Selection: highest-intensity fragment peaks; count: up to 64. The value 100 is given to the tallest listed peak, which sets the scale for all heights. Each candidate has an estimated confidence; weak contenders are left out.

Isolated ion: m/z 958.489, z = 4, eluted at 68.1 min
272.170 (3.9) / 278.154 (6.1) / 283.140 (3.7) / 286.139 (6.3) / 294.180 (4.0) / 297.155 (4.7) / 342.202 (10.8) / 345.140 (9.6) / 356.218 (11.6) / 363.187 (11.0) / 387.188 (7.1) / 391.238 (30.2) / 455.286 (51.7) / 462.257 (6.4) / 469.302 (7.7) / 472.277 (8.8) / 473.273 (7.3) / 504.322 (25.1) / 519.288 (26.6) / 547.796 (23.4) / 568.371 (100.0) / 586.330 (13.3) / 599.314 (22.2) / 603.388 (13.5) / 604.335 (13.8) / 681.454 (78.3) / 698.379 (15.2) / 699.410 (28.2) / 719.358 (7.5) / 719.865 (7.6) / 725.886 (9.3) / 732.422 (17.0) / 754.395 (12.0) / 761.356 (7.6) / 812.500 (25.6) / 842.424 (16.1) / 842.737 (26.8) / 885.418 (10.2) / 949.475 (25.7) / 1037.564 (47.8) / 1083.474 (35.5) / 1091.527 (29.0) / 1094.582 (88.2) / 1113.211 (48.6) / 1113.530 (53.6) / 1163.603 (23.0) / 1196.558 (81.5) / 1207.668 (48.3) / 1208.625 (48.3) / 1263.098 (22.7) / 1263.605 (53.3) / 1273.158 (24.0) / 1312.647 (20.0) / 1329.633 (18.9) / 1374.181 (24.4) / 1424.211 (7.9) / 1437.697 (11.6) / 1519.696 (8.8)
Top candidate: YRYQDEEVLPPEHISPQVTNEVLGPELVHVSEK 90%
PTMs: none | Elemental formula: C171H264N44O56 | Calculated mass: 3829.9163 Da | Share of listed intensity explained: 40% | Taxon: Mus musculus | Precursor neutral mass: 3829.927 Da | Residues whose order the peaks leave open: Y1-V8, P10-E12, H13-I14, S15-E21, P25-L27, S31-K33
Ions assigned:
int(EVL)	342.20
int(TNE)	345.14
y3	363.19
y4	462.26
y9^2	519.29
y10^2	547.80
y5	599.31
y11^2	604.34
y6	698.38
b14^2	885.42
y9	1037.56
b8	1083.47
y10	1094.58
b9	1196.56
y11	1207.67
b21^2	1263.10
b21^2 13C	1263.61
b22^2	1312.65
b25-17^2	1437.70
b12	1519.70

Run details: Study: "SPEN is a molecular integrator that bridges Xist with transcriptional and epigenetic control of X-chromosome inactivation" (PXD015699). Material from Mus musculus was analysed. The study asks how the Xist-binding protein SPEN mediates gene silencing during X-chromosome loss of activity in mouse embryos and embryonic stem cells. Proteomics after GFP-trap pull-down from nuclear extracts was used to identify protein partners of SPEN's SPOC domain. Enzyme used for proteolysis: trypsin. Precursors were fragmented using HCD; instrument: Q Exactive HF-X.